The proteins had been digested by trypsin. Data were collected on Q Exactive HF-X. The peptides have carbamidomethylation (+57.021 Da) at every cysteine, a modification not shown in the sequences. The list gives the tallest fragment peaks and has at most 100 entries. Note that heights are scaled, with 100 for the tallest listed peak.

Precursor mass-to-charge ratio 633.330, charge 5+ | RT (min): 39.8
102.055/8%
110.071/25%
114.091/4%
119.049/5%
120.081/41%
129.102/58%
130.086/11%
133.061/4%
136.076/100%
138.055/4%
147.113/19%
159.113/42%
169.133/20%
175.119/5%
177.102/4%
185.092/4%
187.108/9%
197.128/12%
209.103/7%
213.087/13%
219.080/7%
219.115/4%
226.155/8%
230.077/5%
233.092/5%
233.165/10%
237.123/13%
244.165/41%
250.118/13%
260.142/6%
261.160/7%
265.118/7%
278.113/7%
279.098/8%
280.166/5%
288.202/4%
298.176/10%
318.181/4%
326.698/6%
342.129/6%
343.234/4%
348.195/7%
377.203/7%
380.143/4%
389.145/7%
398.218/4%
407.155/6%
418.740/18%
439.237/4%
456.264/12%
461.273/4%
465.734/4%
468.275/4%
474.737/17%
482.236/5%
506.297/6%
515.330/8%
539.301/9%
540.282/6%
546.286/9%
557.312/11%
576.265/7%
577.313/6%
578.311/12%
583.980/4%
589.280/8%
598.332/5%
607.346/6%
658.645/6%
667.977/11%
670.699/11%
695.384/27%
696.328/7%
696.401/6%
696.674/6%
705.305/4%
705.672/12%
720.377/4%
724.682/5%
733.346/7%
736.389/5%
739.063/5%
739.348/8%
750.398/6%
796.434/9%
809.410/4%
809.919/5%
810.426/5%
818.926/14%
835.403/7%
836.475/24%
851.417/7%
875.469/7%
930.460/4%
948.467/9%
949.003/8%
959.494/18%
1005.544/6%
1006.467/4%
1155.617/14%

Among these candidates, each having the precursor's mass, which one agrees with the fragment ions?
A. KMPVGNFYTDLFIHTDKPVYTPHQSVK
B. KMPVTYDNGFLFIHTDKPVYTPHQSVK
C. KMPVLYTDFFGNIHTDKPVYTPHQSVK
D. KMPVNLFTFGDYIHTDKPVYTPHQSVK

(B)
Tally of matched b and y ions: 19 for A, 23 for B, 17 for C and 16 for D.

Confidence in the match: high, 99%
Annotated peaks: 110.071 is Imm-H; 120.081 is Imm-F; 129.102 is y1-H2O; 130.086 is y1-NH3; 136.076 is Imm-Y; 147.113 is y1; 159.113 is int SV-CO; 169.133 is int PV-CO; 187.108 is int SV; 197.128 is int PV; 226.155 is int KP; 230.077 is int DN; 233.165 is int FL-CO; 237.123 is int TY-CO; 260.142 is b2; 261.160 is int FL; 265.118 is int TY; 279.098 is int YD; 280.166 is int PVT-H2O; 298.176 is int PVT; 318.181 is int GFL; 348.195 is y6^2; 380.143 is int TYD; 398.218 is int FIH; 439.237 is b4-NH3; 456.264 is b4; 461.273 is y4; 482.236 is int HTDK; 539.301 is b5-H2O; 540.282 is b5-NH3; 546.286 is y14^3; 557.312 is b5; 576.265 is int PVTYD; 578.311 is y10^2; 583.980 is y15^3; 598.332 is y5; 670.699 is y17^3; 695.384 is y6; 720.377 is b6; 750.398 is y13^2; 796.434 is y7; 809.919 is y14-H2O^2; 810.426 is y14-H2O^2 iso1; 818.926 is y14^2; 835.403 is b7; 875.469 is y15^2; 949.003 is y16^2; 959.494 is y8; 1005.544 is y17^2; 1006.467 is b9; 1155.617 is y10